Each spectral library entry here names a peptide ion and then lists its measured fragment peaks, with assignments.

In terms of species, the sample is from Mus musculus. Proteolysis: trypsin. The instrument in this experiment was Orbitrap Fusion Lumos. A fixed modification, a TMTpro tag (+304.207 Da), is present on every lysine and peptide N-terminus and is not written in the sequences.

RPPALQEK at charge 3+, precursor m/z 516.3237
110.071; 20 | 112.086; 4 (imm R-NH3) | 143.081; 9 | 158.092; 6 | 171.076; 12 | 175.118; 35 | 178.303; 6 | 179.169; 4 | 207.642; 9 | 212.103; 4 |
229.117; 7 | 233.179; 14 | 240.133; 6 | 248.193; 8 | 266.149; 6 (internal-PPA) | 272.124; 8 | 290.183; 7 | 300.179; 6 | 304.132; 5 | 307.198; 6 |
322.240; 7 | 323.224; 30 | 342.203; 9 | 345.708; 6 (y3-H2O++) | 347.235; 11 | 382.173; 4 | 387.718; 4 | 388.288; 11 | 403.279; 7 | 406.276; 6 |
414.277; 12 | 418.297; 4 | 419.259; 4 | 419.293; 13 | 420.241; 5 | 437.230; 5 | 437.733; 14 | 441.773; 4 | 442.273; 36 | 444.288; 45 |
451.319; 57 (y1+) | 459.299; 6 | 459.332; 30 | 461.315; 30 (b1+) | 467.266; 22 | 473.769; 7 | 485.271; 6 | 498.353; 7 | 507.294; 6 (internal-PPALQ) | 541.341; 62 (b2-NH3+) |
562.353; 5 (y2-H2O+) | 570.331; 26 | 580.362; 29 (y2+) | 609.420; 45 | 613.360; 6 | 627.352; 84 | 629.319; 26 | 636.334; 7 (internal-PPALQE) | 638.393; 9 (b3-NH3+) | 654.344; 6 |
691.395; 13 (y3-NH3+) | 698.426; 37 | 707.910; 10 | 726.420; 25 | 756.419; 4 | 809.454; 7 | 811.546; 5 (a5+) | 821.506; 10 (y4+) | 839.544; 8 (b5+) | 871.422; 8 |
875.459; 51 | 876.507; 6 | 925.513; 5 | 929.525; 5 | 939.605; 8 (a6+) | 967.601; 27 (b6+) | 1068.646; 24 (y7-H2O+) | 1086.646; 49 (y7+) | 1096.644; 28 (b7+) | 1114.654; 32 |
1153.648; 6 | 1160.673; 7 | 1207.661; 9 | 1215.687; 6 | 1224.685; 49 | 1232.706; 52 | 1236.719; 66 | 1242.749; 26 | 1249.691; 4 | 1252.676; 8 |
1260.702; 13 | 1262.712; 11 | 1264.711; 15 | 1299.771; 5 | 1314.784; 12 | 1317.794; 28 | 1356.796; 8 | 1368.794; 12 | 1385.821; 100 | 1415.827; 28
Match probability: 99%